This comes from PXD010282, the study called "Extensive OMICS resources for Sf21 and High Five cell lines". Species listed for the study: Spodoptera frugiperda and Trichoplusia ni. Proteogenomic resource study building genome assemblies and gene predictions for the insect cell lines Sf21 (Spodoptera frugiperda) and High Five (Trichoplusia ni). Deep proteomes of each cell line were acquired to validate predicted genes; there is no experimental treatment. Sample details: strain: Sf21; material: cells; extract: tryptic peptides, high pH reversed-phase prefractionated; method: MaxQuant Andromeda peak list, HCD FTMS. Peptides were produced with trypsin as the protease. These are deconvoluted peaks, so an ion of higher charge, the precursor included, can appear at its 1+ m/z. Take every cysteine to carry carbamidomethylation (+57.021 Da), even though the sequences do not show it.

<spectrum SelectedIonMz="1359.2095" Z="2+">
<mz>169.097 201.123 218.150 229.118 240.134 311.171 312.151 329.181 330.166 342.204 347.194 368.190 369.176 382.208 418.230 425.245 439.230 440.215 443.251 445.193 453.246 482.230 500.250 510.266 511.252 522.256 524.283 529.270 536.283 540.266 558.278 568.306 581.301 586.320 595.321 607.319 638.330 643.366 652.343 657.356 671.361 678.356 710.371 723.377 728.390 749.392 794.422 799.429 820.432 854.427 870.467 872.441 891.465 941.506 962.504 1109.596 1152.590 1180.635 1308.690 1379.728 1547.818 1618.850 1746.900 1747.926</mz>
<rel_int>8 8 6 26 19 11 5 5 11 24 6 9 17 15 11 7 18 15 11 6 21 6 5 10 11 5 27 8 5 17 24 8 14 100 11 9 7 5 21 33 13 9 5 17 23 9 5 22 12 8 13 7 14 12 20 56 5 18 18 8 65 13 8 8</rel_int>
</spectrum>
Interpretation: DLITN[+0.9840]IGSGVGAAPAAGAAPAAAAAAPAAEAK
Assignment confidence: 99%
Runners-up: none close
Modified residues: deamidation on N5
Calculated monoisotopic mass: 2716.4032 Da
Mass error: +0.5 ppm
Matched intensity: 72%
Cleavages seen: 21 of 31
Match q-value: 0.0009
Taxon: Spodoptera frugiperda
Measured neutral mass: 2716.404 Da
Residues whose order the peaks leave open: D1-L2, G7-G9, G11-A12, P14-A15, G17-A18, P20-A21, P27-A28, A31-K32
What each peak is: 169.097: int AP | 201.123: a2 | 218.150: y2 | 229.118: b2 | 240.134: int AAP | 311.171: int AAPA | 329.181: y3-H2O | 330.166: y3-NH3 | 342.204: b3 | 347.194: y3 | 368.190: int PAAGA | 369.176: int PAAE | 382.208: int PAAAA | 418.230: y4 | 439.230: int PAAGAA | 440.215: int PAAEA | 443.251: b4 | 453.246: int PAAAAA | 540.266: b5-H2O | 558.278: b5 | 568.306: y6-H2O | 586.320: y6 | 643.366: a6 | 657.356: y7 | 671.361: b6 | 710.371: b7-H2O | 799.429: y9 | 854.427: b9-H2O | 870.467: y10 | 872.441: b9 | 941.506: y11 | 1109.596: y13 | 1152.590: b13-H2O | 1180.635: y14 | 1308.690: y16 | 1379.728: y17 | 1547.818: y19 | 1618.850: y20 | 1746.900: y22